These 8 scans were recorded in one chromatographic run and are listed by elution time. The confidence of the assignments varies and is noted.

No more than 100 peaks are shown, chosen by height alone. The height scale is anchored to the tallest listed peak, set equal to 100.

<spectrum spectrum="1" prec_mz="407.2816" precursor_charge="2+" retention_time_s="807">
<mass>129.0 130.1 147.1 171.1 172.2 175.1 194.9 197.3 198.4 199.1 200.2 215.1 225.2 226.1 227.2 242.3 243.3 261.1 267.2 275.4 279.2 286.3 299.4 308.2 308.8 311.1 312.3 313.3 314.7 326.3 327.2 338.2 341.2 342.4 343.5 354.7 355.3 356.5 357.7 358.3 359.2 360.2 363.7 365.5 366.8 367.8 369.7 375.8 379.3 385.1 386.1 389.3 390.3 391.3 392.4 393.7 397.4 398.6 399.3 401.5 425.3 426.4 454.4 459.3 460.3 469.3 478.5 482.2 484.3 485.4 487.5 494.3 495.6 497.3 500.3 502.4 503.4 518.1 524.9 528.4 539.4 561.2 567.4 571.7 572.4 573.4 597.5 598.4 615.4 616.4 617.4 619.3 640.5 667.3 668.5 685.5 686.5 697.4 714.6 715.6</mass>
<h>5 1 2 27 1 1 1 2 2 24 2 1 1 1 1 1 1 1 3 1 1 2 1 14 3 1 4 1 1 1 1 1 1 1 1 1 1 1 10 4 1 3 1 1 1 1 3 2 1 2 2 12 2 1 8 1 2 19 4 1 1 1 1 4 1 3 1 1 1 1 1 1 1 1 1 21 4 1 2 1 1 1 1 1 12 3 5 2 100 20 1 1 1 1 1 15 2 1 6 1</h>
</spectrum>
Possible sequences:
1. VVILNKK 99%
Precursor mass error: +0.3 ppm
Matched intensity: 67%
Bond coverage: 4 of 6
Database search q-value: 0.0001
Protein: Ribosome biogenesis GTPase A (NWMN_1153, A0A0H3KCE7)
Position in protein: 54-60
Ions assigned:
- 615.4: y_5
- 171.1: a_2
- 199.1: b_2
- 502.4: y_4
- 616.4: y_5 M+1
- 398.6: precursor-H2O²⁺
- 308.2: y_5²⁺
- 389.3: y_3
- 357.7: y_6²⁺
- 714.6: y_6
- 597.5: y_5-H2O
- 503.4: y_4 M+1
- 312.3: b_3
- 390.3: y_3 M+1
- 715.6: y_6 M+1

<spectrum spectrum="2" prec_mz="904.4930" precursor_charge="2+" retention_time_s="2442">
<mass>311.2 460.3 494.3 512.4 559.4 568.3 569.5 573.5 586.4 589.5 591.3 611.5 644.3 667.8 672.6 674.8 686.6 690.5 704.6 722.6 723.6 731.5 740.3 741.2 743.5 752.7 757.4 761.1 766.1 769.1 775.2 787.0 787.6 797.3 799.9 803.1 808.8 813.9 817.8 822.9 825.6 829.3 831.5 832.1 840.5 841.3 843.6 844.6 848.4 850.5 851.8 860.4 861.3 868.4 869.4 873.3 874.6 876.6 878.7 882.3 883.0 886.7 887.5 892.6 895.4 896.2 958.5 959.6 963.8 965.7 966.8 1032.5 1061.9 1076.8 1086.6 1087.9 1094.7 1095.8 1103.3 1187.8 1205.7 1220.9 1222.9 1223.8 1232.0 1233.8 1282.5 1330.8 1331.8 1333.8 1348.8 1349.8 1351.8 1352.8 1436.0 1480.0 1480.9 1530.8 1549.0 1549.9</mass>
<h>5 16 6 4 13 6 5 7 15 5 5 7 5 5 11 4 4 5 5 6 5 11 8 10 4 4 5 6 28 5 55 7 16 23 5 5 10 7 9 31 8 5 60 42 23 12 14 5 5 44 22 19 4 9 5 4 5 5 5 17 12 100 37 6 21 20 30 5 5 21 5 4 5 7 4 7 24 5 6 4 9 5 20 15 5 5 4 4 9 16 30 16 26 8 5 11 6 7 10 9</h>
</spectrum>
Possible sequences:
1. DADASLGYAIKKDSIIK 60%
2. INTKTYEDIKNELVK 10%
The evidence is split between these peptides.
Ions assigned, taking the likeliest candidate:
- 831.5: y_7
- 775.2: b_15²⁺ or b_8-H2O
- 1348.8: y_12
- 895.4: precursor-H2O²⁺
- 1349.8: y_12 M+1
- 460.3: y_4
- 1331.8: y_12-NH3
- 1530.8: b_15-H2O
- 1233.8: b_12

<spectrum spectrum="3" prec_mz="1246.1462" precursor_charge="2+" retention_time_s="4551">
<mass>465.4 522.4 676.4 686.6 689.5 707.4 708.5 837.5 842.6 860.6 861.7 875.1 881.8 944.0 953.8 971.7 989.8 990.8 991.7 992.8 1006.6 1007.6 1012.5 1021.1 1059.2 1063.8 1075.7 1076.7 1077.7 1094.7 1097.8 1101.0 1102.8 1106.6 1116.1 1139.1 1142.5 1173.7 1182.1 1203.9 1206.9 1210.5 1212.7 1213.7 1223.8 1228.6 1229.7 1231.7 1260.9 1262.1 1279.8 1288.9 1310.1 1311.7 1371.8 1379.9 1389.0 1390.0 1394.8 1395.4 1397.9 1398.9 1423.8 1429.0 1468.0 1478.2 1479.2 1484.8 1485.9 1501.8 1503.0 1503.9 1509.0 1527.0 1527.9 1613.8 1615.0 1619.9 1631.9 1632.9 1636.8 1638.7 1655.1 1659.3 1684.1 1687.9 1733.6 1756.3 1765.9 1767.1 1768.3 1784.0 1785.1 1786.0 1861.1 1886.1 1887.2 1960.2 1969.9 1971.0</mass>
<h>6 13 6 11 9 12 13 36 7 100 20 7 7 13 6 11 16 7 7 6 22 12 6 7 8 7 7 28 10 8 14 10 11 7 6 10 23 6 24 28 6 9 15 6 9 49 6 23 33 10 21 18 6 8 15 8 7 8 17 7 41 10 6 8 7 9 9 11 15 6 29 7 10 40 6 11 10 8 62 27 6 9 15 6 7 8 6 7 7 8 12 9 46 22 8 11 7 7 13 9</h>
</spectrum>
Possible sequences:
1. AHIEAWEKEHGTIEPGTFVALR 99%
Precursor mass error: +4.9 ppm
Matched intensity: 56%
Bond coverage: 12 of 21
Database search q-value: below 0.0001
Protein: Uncharacterized protein (NWMN_0347, A0A0H3K6W6)
Position in protein: 111-132
Ions assigned:
- 860.6: y_8
- 1631.9: b_14
- 1397.9: y_13
- 1527.0: y_14
- 837.5: b_7
- 1260.9: y_12
- 1503.0: b_13
- 1203.9: y_11
- 1076.7: b_9-H2O
- 1632.9: b_14 M+1
- 1231.7: b_10
- 1142.5: y_20²⁺
- 861.7: y_8 M+1
- 1288.9: b_11
- 989.8: y_9
- 1655.1: y_15
- 1485.9: b_13-NH3
- 1371.8: b_12-H2O
- 708.5: b_6
- 1969.9: y_17
- 522.4: b_5
- 971.7: y_9-H2O
- 1102.8: y_10
- 1613.8: b_14-H2O
- 1484.8: b_13-H2O
- 1509.0: y_14-H2O
- 1398.9: y_13 M+1
- 1262.1: y_12 M+1
- 1615.0: b_14-H2O M+1
- 1784.0: y_16
- 1971.0: y_17 M+1
- 689.5: y_6-NH3
- 1379.9: y_13-H2O
- 1094.7: b_9
- 1767.1: y_16-NH3
- 1390.0: b_12
- 1021.1: y_18²⁺
- 842.6: y_8-H2O
- 1503.9: b_13 M+1
- 990.8: y_9 M+1
- 1765.9: y_16-H2O
- 1527.9: y_14 M+1

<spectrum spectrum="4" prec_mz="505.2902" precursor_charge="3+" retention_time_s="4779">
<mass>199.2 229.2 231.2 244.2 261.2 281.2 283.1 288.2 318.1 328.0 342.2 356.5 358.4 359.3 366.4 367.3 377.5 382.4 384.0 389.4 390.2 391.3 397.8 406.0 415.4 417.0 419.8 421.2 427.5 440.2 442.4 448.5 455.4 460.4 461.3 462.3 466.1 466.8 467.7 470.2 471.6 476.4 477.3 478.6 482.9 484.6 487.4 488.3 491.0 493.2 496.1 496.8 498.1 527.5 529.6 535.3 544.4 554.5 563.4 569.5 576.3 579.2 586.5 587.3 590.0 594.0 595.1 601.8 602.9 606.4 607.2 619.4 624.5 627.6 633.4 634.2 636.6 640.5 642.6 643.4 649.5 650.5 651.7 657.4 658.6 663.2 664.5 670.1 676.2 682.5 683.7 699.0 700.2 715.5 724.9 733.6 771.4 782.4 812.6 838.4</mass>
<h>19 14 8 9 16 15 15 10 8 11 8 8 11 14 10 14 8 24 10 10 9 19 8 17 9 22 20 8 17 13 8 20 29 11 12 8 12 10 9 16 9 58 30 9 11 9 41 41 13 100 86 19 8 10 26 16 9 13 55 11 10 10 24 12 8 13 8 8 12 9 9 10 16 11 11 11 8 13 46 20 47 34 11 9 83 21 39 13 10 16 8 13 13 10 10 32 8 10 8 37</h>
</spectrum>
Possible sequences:
1. VVEVAPSVGLSSTLR 99%
Precursor mass error: -1.6 ppm
Matched intensity: 25%
Bond coverage: 11 of 14
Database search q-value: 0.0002
Protein: Pyruvate carboxylase (pycA, A0A0H3K838)
Position in protein: 247-261
Ions assigned:
- 658.6: y_13²⁺
- 476.4: y_4
- 563.4: y_5
- 838.4: b_9
- 733.6: y_7
- 417.0: y_8²⁺
- 419.8: b_9²⁺
- 199.2: b_2
- 391.3: b_8²⁺
- 427.5: b_4
- 682.5: b_7
- 367.3: y_7²⁺
- 594.0: y_12²⁺
- 460.4: y_9²⁺
- 389.4: y_3
- 288.2: y_2
- 544.4: y_11²⁺
- 683.7: b_7 M+1

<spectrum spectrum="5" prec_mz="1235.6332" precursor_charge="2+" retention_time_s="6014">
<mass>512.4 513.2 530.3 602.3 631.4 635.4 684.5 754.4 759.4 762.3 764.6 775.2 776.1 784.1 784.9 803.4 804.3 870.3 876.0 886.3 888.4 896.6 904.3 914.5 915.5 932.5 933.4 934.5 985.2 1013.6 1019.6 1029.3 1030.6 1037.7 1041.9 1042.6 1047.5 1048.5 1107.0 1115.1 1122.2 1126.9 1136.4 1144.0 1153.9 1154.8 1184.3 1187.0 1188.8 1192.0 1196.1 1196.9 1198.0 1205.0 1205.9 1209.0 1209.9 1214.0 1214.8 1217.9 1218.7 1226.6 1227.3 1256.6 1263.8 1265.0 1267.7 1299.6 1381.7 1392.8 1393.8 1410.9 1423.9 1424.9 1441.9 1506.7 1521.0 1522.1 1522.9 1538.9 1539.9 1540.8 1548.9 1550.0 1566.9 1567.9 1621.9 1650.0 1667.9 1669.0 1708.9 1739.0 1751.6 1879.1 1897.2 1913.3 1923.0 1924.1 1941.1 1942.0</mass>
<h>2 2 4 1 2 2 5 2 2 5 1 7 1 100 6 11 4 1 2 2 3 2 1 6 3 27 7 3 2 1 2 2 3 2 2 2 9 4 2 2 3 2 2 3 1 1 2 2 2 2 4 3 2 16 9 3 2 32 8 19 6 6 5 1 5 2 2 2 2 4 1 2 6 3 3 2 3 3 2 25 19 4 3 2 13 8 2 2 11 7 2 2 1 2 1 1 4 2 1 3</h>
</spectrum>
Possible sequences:
1. ALGIFTVSDHILRDEATTPEER 99%
Precursor mass error: +0.8 ppm
Matched intensity: 55%
Bond coverage: 7 of 21
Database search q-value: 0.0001
Protein: Purine nucleoside phosphorylase DeoD-type (deoD, A0A0H3K9T7)
Position in protein: 199-220
Ions assigned:
- 784.1: y_13²⁺
- 932.5: y_8
- 1538.9: b_14
- 1539.9: b_14 M+1
- 1566.9: y_13
- 1667.9: b_15
- 803.4: y_7
- 1047.5: y_9
- 1567.9: y_13 M+1
- 933.4: y_8 M+1
- 1669.0: b_15 M+1
- 914.5: y_8-H2O
- 1423.9: b_13
- 1226.6: precursor-H2O²⁺
- 684.5: b_7-H2O
- 1048.5: y_9 M+1
- 530.3: y_4
- 1923.0: b_18-H2O
- 804.3: y_7 M+1
- 1424.9: b_13 M+1
- 1548.9: y_13-H2O
- 1030.6: y_9-NH3
- 1550.0: y_13-H2O M+1
- 1115.1: y_19²⁺
- 513.2: y_4-NH3
- 1299.6: y_11-NH3
- 1267.7: b_12
- 1941.1: b_18

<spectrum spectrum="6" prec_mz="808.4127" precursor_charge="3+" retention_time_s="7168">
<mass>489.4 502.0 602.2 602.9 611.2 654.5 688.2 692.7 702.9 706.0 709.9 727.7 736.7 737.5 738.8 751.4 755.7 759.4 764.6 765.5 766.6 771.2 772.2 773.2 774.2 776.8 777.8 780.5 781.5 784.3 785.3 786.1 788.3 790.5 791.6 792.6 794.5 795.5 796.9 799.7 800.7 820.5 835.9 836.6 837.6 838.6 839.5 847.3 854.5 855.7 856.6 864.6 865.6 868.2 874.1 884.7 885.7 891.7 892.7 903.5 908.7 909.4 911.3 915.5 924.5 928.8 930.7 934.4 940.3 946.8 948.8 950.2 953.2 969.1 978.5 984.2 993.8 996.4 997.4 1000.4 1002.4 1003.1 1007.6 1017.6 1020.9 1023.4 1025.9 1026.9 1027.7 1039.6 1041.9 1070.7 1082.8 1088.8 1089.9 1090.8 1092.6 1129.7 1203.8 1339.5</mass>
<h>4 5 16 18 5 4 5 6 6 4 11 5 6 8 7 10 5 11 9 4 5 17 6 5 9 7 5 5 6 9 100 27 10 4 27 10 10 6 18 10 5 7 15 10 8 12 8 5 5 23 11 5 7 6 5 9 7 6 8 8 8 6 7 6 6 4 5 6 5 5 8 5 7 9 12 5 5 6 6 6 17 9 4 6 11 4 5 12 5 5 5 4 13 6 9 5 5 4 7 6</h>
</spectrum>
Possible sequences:
1. NQLGDLLTPPGNPQNFDLNEVK 99%
Precursor mass error: +1.4 ppm
Matched intensity: 17%
Bond coverage: 5 of 21
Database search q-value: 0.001
Protein: Uncharacterized protein (NWMN_1499, A0A0H3K8U2)
Position in protein: 299-320
Ions assigned:
- 785.3: y_14²⁺
- 835.9: y_15²⁺
- 978.5: y_8
- 1089.9: b_20²⁺
- 737.5: b_7-NH3
- 489.4: y_4

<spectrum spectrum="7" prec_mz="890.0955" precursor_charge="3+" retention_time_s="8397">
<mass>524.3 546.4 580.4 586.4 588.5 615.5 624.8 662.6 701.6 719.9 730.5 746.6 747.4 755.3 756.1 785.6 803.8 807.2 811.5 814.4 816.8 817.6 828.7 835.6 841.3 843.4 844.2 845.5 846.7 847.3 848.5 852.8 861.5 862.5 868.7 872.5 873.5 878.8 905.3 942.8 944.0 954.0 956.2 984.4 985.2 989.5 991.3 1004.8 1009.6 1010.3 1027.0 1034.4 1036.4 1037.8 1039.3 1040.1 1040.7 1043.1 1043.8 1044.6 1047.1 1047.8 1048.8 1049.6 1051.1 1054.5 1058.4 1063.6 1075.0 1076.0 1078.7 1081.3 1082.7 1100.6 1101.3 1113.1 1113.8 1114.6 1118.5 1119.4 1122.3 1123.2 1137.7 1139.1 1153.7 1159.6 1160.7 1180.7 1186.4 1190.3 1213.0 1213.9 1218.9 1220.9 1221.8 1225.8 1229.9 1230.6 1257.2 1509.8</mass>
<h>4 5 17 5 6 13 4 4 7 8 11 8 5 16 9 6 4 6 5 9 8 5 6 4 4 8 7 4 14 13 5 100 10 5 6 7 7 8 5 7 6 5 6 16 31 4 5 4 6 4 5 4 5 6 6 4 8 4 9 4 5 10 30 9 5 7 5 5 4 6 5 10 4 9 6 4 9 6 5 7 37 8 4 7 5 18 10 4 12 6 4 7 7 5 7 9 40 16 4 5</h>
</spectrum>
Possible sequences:
1. IPSQFQGFMTELNQWMDTNRPK 99%
Precursor mass error: +2.7 ppm
Matched intensity: 34%
Bond coverage: 13 of 21
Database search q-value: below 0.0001
Protein: Uncharacterized protein (NWMN_1606, A0A0H3KH13)
Position in protein: 293-314
Ions assigned:
- 852.8: y_21³⁺
- 1229.9: y_20²⁺
- 1122.3: y_18²⁺
- 1048.8: y_17²⁺
- 984.4: y_16²⁺
- 615.5: y_5
- 1186.4: y_19²⁺
- 730.5: y_6
- 861.5: y_7
- 1047.8: y_8
- 816.8: y_13²⁺
- 956.2: y_15²⁺
- 862.5: y_7 M+1
- 1137.7: b_10

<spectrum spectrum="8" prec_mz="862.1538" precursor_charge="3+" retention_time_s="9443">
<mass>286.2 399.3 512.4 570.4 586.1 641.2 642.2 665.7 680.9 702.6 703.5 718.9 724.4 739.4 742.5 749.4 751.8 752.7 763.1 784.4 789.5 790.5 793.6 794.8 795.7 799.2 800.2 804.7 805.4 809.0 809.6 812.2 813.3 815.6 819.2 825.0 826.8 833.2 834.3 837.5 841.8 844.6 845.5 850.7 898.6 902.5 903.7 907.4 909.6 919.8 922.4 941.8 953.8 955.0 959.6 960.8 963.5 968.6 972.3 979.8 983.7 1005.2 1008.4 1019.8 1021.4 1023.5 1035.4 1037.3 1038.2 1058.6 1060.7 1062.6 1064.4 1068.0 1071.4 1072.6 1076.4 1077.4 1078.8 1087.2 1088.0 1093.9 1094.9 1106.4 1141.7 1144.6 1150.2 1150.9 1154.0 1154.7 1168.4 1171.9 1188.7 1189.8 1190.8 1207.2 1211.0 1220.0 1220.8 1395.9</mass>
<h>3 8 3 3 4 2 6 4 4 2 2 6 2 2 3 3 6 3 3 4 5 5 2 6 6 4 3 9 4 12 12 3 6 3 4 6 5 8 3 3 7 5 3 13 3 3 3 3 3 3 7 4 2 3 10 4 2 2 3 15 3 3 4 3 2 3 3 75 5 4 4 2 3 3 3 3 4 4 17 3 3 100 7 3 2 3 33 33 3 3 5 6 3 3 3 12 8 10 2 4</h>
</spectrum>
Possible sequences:
1. TAIIIDDIIDTAGTITLAAQALKDK 99%
Precursor mass error: +1.0 ppm
Matched intensity: 44%
Bond coverage: 8 of 24
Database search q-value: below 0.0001
Protein: Ribose-phosphate pyrophosphokinase (prs, P65236)
Position in protein: 223-247
Ions assigned:
- 1093.9: y_21²⁺
- 1037.3: y_20²⁺
- 1150.2: y_22²⁺
- 979.8: y_19²⁺
- 809.0: y_16²⁺
- 1207.2: y_23²⁺
- 1220.0: b_24²⁺
- 804.7: y_23³⁺
- 1211.0: b_24-H2O²⁺
- 399.3: b_4
- 1058.6: y_10
- 286.2: b_3
- 512.4: b_5
- 968.6: b_9

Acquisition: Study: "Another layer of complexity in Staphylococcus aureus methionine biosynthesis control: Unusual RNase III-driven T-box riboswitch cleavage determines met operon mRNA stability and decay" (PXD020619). Source species: Staphylococcus aureus subsp. aureus str. Newman. Experimental condition: strain: Newman; material: cells; medium: chemically defined medium without methionine; treatment: methionine addition after methionine deprivation; dose: 10 mM methionine; time: 240 min after methionine addition; method: Orbitrap Elite, label-free. Proteins were subjected to digestion with trypsin. Fragmentation was done with CID. Expect fragment mass errors of up to 0.5 m/z.